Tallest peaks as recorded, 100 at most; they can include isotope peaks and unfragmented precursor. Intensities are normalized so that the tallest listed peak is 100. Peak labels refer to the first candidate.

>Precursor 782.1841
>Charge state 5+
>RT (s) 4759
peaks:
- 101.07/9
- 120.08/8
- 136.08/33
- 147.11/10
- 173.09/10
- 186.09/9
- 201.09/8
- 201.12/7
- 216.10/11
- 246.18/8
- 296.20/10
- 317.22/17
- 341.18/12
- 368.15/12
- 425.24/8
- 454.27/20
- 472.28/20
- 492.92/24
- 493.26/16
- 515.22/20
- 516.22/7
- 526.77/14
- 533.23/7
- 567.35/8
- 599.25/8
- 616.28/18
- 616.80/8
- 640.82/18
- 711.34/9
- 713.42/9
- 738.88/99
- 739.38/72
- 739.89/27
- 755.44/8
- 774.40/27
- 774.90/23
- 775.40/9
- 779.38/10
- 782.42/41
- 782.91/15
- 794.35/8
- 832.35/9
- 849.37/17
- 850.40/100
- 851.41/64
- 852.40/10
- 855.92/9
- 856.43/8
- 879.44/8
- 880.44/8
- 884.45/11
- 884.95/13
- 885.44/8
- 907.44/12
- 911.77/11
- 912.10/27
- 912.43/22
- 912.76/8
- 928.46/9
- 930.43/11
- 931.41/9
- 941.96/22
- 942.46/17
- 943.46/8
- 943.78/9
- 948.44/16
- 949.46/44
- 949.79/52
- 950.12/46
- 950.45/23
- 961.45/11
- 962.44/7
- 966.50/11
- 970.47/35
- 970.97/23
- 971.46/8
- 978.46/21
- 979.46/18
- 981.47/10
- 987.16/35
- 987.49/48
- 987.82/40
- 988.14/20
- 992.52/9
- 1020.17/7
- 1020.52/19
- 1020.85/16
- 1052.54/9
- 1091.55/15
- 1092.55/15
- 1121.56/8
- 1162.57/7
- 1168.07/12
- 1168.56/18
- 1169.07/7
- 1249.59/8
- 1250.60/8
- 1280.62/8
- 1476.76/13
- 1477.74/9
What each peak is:
  147.11 y1
  246.18 y2
  317.22 y3
  755.44 y7
  1052.54 y9
  526.77 y9²⁺
  640.82 y11²⁺
  1476.76 y13
  738.88 y13²⁺
  492.92 y13³⁺
  774.40 y14²⁺
  855.92 y15²⁺
  884.45 y16²⁺
  941.96 y17²⁺
  970.47 y18²⁺
  1168.07 y22²⁺
  911.77 y25³⁺
  949.46 y26³⁺
  987.16 y27³⁺
  1020.17 y28³⁺
  201.09 b2
  533.23 b5
  849.37 b8
  948.44 b9
  961.45 y18-H2O²⁺
  368.15 b4-H2O
  515.22 b5-H2O
  616.28 b6-H2O
  832.35 b8-NH3
  930.43 b9-H2O
  931.41 b9-NH3
  173.09 a2
  186.09 internal AN
  216.10 internal SQ
  425.24 internal PVLD
  101.07 immonium Q
  120.08 immonium F
  136.08 immonium Y
  493.26 y13³⁺ isotope
  739.38 y13²⁺ isotope
  739.89 y13²⁺ 2nd isotope
  774.90 y14²⁺ isotope
  856.43 y15²⁺ isotope
  884.95 y16²⁺ isotope
  912.10 y25³⁺ isotope
  912.43 y25³⁺ 2nd isotope
  912.76 y25³⁺ 3rd isotope
  942.46 y17²⁺ isotope
  949.79 y26³⁺ isotope
  950.12 y26³⁺ 2nd isotope
  950.45 y26³⁺ 3rd isotope
  970.97 y18²⁺ isotope
  971.46 y18²⁺ 2nd isotope
  987.49 y27³⁺ isotope
  987.82 y27³⁺ 2nd isotope
Candidates:
1) EAANFTSQVIIM[Oxidation]NHPGQIGN[Deamidated]GYAPVLDC[Carbamidomethyl]HTSHIAVK: 80%
2) EAANFTSQVIIMNH[Oxidation]PGQIGN[Deamidated]GYAPVLDC[Carbamidomethyl]HTSHIAVK: 10%
3) EAANFTSQVIIMNHP[Oxidation]GQIGN[Deamidated]GYAPVLDC[Carbamidomethyl]HTSHIAVK: 5%
Precursor neutral mass: 3905.884 Da

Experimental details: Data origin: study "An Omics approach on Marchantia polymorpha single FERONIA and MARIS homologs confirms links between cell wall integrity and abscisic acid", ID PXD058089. Source species: Marchantia polymorpha. Enzyme: trypsin. Instrument: Q Exactive Plus; fragmentation: HCD.